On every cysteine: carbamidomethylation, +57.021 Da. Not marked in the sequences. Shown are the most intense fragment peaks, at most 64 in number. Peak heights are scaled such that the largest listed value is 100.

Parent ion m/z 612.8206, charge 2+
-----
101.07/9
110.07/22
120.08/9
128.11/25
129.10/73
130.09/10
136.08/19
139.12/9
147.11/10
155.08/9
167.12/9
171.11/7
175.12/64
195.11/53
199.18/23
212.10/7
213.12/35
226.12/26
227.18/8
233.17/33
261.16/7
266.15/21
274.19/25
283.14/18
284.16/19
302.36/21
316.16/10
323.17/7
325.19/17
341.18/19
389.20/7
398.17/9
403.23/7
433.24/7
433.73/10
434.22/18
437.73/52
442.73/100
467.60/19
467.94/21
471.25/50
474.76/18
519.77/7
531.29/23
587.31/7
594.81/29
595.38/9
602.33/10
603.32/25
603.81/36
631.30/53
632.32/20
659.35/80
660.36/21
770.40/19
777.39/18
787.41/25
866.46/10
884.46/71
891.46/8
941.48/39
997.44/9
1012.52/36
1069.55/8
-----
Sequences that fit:
1. [Acetyl]-LGAGPQGAQEVR (99%)
Modified residues: acetylation on the N-terminus | Backbone bonds with an ion: 11 of 11 | Source protein: Ribosomal protein S6 kinase alpha-4 (RPS6KA4, O75676) | Location: 285-296 | Observed mass: 1223.627 Da | Order taken from the database: none
Ion assignments: 175.12 -> y1; 274.19 -> y2; 403.23 -> y3; 531.29 -> y4; 602.33 -> y5; 659.35 -> y6; 787.41 -> y7; 884.46 -> y8; 442.73 -> y8++; 941.48 -> y9; 471.25 -> y9++; 1012.52 -> y10; 1069.55 -> y11; 213.12 -> b2; 284.16 -> b3; 341.18 -> b4; 866.46 -> y8-H2O; 433.73 -> y8-H2O++; 434.22 -> y8-NH3++; 195.11 -> b2-H2O; 266.15 -> b3-H2O; 323.17 -> b4-H2O; 128.11 -> a1; 603.81 -> parent-H2O++; 155.08 -> internal-GP; 226.12 -> internal-PQ; 283.14 -> internal-GPQ; 101.07 -> imm Q

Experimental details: Sample from Homo sapiens. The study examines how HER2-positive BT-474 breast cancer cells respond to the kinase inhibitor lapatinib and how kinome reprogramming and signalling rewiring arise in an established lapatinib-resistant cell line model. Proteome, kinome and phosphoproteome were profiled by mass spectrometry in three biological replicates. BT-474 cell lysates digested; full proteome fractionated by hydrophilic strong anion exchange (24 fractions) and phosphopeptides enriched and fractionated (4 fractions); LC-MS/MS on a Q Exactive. Sample conditions: material: cultured breast cancer cells; fraction: 01. The proteins were cleaved with trypsin. Ions fragmented via HCD.